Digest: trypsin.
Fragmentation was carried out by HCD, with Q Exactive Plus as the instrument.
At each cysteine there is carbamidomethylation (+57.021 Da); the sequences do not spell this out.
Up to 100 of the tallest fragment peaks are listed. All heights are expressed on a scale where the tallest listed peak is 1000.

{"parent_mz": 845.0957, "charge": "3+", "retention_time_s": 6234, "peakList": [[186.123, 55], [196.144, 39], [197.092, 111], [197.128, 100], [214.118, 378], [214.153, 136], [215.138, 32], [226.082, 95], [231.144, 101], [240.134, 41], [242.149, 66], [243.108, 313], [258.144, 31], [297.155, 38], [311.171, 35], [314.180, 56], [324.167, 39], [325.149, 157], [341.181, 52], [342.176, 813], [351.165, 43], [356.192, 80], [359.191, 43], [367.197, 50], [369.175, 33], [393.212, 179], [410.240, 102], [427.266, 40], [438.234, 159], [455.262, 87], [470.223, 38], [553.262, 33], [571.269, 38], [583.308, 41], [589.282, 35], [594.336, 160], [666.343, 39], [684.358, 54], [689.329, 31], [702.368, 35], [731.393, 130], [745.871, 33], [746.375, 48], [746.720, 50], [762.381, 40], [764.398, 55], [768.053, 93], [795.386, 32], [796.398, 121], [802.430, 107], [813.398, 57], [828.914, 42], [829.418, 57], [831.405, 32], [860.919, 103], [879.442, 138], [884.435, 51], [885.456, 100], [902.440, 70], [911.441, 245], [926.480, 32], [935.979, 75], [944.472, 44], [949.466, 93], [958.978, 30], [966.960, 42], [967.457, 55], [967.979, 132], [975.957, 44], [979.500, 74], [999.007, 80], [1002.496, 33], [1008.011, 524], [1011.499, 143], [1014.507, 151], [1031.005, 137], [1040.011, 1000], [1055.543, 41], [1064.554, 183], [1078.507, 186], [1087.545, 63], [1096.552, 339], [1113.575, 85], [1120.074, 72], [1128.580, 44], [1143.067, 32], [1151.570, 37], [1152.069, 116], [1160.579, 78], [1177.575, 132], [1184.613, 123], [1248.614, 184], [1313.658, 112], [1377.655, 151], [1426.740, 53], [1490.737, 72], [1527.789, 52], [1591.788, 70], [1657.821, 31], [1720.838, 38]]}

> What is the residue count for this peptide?
23 residues long.

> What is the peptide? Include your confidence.
VNQIGSLTETLEAVEM[+15.9949]AHRAGYK
Chance of being right: 0.99
Next best: none found

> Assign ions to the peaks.
ion	m/z
a(2)	186.123
b(2)-NH3	197.092
internal-LT-H2O	197.128
b(2)	214.118
internal-QI-CO	214.153
internal-LT	215.138
internal-IGS-H2O	240.134
internal-QI	242.149
internal-NQ	243.108
internal-IGS	258.144
a(3)	314.180
b(3)-H2O	324.167
b(3)-NH3	325.149
b(3)	342.176
internal-NQI	356.192
internal-GSLT	359.191
y(3)	367.197
a(4)	427.266
y(4)	438.234
b(4)	455.262
y(5)	594.336
y(12)++	689.329
y(6)	731.393
y(13)++	745.871
y(13)++ isotope	746.375
y(14)-CH4SO++	764.398
y(14)++	796.398
y(7)	802.430
y(15)-CH4SO++	828.914
y(15)-CH4SO++ isotope	829.418
y(15)++	860.919
y(16)-CH4SO++	879.442
y(16)-H2O++	902.440
y(16)++	911.441
y(17)-CH4SO++	935.979
y(8)	949.466
y(17)-H2O++	958.978
y(17)++	967.979
y(18)-CH4SO++	979.500
y(18)-H2O++	1002.496
y(19)-CH4SO++	1008.011
y(18)++	1011.499
y(9)-CH4SO	1014.507
y(19)-H2O++	1031.005
y(19)++	1040.011
y(20)-CH4SO++	1064.554
y(9)	1078.507
y(20)-H2O++	1087.545
y(20)++	1096.552
y(10)-CH4SO	1113.575
y(21)-CH4SO++	1128.580
y(21)-H2O++	1151.570
y(21)-NH3++	1152.069
y(21)++	1160.579
y(10)	1177.575
y(11)-CH4SO	1184.613
y(11)	1248.614
y(12)-CH4SO	1313.658
y(12)	1377.655
y(13)-CH4SO	1426.740
y(13)	1490.737
y(14)-CH4SO	1527.789
y(14)	1591.788
y(15)	1720.838

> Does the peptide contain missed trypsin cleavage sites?
missed=1; after R19.

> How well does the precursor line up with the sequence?
Error +0.4 ppm vs. calculated m/z 845.0954.

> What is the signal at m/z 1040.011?
The signal at m/z 1040.011 corresponds to y(19)++, namely the last 19 residues (GSLTETLEAVEMAHRAGYK), charge 2+.

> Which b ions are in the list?
b2, b3 and b4.